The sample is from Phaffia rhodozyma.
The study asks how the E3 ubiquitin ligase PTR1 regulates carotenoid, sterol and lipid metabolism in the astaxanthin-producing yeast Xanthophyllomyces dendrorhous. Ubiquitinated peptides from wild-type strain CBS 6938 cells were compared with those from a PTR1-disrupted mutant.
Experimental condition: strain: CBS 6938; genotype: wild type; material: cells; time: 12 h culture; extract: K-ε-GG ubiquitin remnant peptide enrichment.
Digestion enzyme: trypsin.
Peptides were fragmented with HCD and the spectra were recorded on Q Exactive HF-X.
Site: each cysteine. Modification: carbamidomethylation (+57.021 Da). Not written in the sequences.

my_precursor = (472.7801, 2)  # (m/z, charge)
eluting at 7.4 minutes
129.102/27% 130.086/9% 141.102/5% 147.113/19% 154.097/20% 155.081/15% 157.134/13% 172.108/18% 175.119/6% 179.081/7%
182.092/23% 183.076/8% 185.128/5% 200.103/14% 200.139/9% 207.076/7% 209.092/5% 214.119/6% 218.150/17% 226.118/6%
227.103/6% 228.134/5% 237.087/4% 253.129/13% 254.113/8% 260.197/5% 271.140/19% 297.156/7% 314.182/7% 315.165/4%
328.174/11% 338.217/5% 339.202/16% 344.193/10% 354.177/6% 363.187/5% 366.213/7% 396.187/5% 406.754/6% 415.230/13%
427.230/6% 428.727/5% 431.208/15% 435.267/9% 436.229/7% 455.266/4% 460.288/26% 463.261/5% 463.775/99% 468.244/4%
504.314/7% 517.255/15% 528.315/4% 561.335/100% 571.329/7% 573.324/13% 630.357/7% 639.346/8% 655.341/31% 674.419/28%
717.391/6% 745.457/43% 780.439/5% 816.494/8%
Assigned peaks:
ion	m/z
y1 +K	147.113
y2 +A	218.150
y3 +K(gg)	460.288
y4 +T	561.335
y5 +I	674.419
y6 +A	745.457
y7 +A	816.494
b2 +QA	200.103
b3 +A	271.140
y1-H2O	129.102
y1-NH3	130.086
y2-H2O	200.139
b2-H2O	182.092
b2-NH3	183.076
b3-H2O	253.129
b3-NH3	254.113
b4-H2O	366.213
b5-NH3	468.244
b7-H2O	780.439
a2	172.108
p-H2O^2	463.775
internal-AI-CO	157.134
internal-AI	185.128
internal-K(gg)A	314.182
internal-TK(gg)	344.193
internal-TK(gg)A	415.230
internal-AITK(gg)	528.315
Ranked matches:
1) QAAITK(gg)AK	secure
PTMs: a diglycine remnant of ubiquitin on K6; Formula: C40H73N13O13; Calculated mass: 943.5451 Da; Mass error: +0.6 ppm; Backbone bonds with an ion: 7 of 7; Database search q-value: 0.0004; Protein: Ribosome biogenesis protein RLP24 (A0A0F7SGX5); Stretches of unproven order: none